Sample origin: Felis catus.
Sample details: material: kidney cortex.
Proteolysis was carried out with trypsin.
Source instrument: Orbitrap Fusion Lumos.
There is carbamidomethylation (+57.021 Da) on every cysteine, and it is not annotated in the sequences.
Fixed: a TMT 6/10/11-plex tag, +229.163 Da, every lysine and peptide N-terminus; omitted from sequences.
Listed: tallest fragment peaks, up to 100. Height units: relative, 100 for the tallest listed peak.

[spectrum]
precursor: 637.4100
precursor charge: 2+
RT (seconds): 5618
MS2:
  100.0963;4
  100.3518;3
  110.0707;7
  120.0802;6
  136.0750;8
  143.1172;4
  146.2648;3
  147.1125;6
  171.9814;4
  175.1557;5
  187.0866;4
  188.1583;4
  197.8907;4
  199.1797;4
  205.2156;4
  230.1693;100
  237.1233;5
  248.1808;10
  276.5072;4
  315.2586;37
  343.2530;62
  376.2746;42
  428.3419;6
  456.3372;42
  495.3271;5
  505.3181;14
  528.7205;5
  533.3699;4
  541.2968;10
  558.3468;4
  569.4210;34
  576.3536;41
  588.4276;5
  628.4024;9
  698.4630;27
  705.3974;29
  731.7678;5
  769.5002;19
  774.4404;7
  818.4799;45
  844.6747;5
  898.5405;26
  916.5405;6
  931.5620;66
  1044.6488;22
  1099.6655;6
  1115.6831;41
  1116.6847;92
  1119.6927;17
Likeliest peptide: LLLEAEK
Posterior probability: 0.50
Alternatives: IILEAEK, 0.50
Mass alone cannot separate the I and L versions.
Interpreted peaks (top candidate): 376.2746: y1 | 505.3181: y2 | 576.3536: y3 | 705.3974: y4 | 818.4799: y5 | 931.5620: y6 | 343.2530: b1 | 456.3372: b2 | 569.4210: b3 | 698.4630: b4 | 769.5002: b5 | 898.5405: b6 | 558.3468: y3-18 | 315.2586: a1 | 428.3419: a2 | 628.4024: precursor-18^2 | 230.1693: intact tag